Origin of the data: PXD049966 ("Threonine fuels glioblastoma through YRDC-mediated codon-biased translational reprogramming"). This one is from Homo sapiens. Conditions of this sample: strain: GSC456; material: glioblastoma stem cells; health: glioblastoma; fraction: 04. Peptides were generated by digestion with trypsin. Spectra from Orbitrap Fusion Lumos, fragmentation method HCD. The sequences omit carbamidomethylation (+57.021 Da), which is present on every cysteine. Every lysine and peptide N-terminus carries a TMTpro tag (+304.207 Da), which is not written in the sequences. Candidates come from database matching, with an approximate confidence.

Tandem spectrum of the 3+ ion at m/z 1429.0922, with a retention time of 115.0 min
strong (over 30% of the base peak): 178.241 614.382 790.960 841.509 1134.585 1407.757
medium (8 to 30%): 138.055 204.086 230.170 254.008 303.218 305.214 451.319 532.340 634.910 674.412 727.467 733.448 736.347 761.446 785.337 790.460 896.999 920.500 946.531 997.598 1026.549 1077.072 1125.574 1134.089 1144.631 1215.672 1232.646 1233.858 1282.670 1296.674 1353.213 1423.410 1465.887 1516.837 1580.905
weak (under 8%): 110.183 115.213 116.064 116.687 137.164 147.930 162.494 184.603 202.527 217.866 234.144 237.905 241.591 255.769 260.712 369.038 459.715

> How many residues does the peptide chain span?
31 residues in total.

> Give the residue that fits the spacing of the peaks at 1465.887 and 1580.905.
The gap is 115.018, which matches aspartate (D), residue mass 115.027.

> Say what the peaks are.
451.319,y1
614.382,y2
727.467,y3
841.509,y4
997.598,y6
1144.631,y7
1215.672,y8
532.340,b3
920.500,b7
1465.887,b9
733.448,b9^2+
1580.905,b10
790.960,b10^2+
896.999,b12^2+
946.531,b13^2+
1026.549,b14^2+
1077.072,b15^2+
1134.585,b16^2+
1232.646,b18^2+
1296.674,b19^2+
1353.213,b20^2+
1516.837,y11-CH4SO
1125.574,b16-H2O^2+
1407.757,p-CH4SO^3+
1423.410,p-NH3^3+
305.214,whole tag

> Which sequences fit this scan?
1. GAVTSEALKDPDVCTDPVQLTTYAM[Oxidation]GVNIYK | 0.99